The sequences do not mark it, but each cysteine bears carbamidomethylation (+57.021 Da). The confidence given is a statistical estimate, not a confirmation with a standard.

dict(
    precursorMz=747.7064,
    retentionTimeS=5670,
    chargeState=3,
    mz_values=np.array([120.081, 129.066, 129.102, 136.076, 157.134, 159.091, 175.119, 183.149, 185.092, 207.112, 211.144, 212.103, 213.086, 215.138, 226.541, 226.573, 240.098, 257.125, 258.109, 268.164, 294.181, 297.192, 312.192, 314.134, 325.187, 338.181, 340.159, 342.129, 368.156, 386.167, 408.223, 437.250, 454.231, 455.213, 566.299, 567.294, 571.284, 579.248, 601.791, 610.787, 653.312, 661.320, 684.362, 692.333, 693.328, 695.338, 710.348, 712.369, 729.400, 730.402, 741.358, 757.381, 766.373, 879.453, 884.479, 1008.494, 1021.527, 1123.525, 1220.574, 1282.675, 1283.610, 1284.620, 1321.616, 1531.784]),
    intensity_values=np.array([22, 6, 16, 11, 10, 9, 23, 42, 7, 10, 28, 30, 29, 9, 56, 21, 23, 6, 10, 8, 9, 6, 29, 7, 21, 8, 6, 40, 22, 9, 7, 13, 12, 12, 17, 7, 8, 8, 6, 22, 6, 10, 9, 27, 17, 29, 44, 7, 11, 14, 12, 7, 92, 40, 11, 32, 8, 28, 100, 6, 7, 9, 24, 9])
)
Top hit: EQQPNLPITPDEIAEEVYR (very strong, 99%)
Modified residues: none | Chemical formula: C98H153N25O35 | Organism: Fervidobacterium pennivorans | Order not shown by the fragments: E1-Q2, P4-L6, P7-I8
Peak labels: Imm-Y at 136.076; y1 at 175.119; internal LP-CO at 183.149; internal PD-CO at 185.092; internal LP at 211.144; internal PN at 212.103; internal PD at 213.086; internal IT at 215.138; b2-H2O at 240.098; internal QQ at 257.125; b2 at 258.109; internal PIT-H2O at 294.181; internal PIT at 312.192; internal TPD at 314.134; internal PNL at 325.187; y2 at 338.181; internal QPN at 340.159; internal PDE at 342.129; b3-H2O at 368.156; b3 at 386.167; y3 at 437.250; internal PDEI at 455.213; y4 at 566.299; b5-H2O at 579.248; y10-H2O++ at 601.791; y10++ at 610.787; internal PITPDE at 653.312; y11++ at 661.320; b6-H2O at 692.333; b6-NH3 at 693.328; y5 at 695.338; b6 at 710.348; y13-H2O++ at 757.381; y6 at 766.373; y7 at 879.453; y8 at 1008.494; b9 at 1021.527; y9 at 1123.525; y10 at 1220.574; y11 at 1321.616; y13 at 1531.784

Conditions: The specimen is from Fervidobacterium pennivorans DSM 9078. The study asks which enzymes the thermophilic anaerobe Fervidobacterium pennivorans DSM 9078 uses to degrade chicken feather keratin. Cells were grown with feather or glucose as the sole carbon source, and both the cellular proteome and the exoproteome were analysed by label-free shotgun proteomics. Experimental condition: strain: DSM 9078; genome: CP003260. Proteins were digested with trypsin. Tandem mass spectra were obtained on Orbitrap Exploris 480.